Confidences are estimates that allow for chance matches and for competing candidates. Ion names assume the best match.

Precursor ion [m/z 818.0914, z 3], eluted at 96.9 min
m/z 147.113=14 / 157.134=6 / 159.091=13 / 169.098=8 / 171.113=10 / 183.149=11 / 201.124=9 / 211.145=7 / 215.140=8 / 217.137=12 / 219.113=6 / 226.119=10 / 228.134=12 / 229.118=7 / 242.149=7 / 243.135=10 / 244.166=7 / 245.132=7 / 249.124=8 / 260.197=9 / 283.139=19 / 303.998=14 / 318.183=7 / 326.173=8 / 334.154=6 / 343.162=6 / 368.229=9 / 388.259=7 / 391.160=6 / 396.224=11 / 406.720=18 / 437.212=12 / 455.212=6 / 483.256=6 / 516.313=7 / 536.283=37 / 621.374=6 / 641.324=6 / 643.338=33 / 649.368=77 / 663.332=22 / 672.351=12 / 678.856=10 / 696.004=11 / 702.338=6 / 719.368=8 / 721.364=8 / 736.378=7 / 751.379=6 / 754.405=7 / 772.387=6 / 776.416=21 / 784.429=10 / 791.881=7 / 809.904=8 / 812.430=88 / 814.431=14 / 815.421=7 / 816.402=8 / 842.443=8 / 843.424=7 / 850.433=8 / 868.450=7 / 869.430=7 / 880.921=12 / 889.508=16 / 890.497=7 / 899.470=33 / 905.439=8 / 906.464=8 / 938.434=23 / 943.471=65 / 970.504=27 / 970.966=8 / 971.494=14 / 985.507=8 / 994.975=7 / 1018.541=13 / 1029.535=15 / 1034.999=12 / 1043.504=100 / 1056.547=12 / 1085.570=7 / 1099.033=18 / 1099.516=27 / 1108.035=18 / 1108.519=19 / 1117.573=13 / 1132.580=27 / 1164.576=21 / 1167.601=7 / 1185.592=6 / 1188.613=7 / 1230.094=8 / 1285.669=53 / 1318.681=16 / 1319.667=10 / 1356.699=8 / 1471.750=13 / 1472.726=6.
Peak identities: y1 147.113, int(GGL) 228.134, y2 244.166, b3 283.139, int(NLD) 343.162, a4 368.229, b4 396.224, b5 483.256, b7 641.324, y13^2 643.338, y6 672.351, y14^2 678.856, y15^2 736.378, b8 754.405, p-NH3^3 812.430, y8 842.443, b9-H2O 850.433, b9 868.450, y9 899.470, y18^2 906.464, y10 970.504, y20^2 985.507, y22^2 1085.570, y11 1117.573, b12 1167.601, y12 1188.613, y13 1285.669, b14-NH3 1318.681, y14 1356.699, y15 1471.750
Suggested sequence: GPQLSSALNLDAPAFAGGLHFSGPK
Confidence: 99%
Could also be: none
PTMs: none
Elemental formula: C111H170N30O33
Theoretical neutral mass: 2451.2547 Da
Mass error: -0.9 ppm
Intensity explained: 32%
Bonds covered: 17 of 24
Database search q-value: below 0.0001
Neutral mass: 2451.252 Da

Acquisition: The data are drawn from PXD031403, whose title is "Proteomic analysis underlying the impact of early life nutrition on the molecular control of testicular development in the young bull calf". This sample is of Bos taurus origin. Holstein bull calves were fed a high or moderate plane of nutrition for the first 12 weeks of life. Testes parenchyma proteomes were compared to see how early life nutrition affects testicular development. Conditions of this sample: material: testes parenchyma. Peptides were generated by digestion with trypsin. Instrument used: Q Exactive. Fragmentation used: HCD.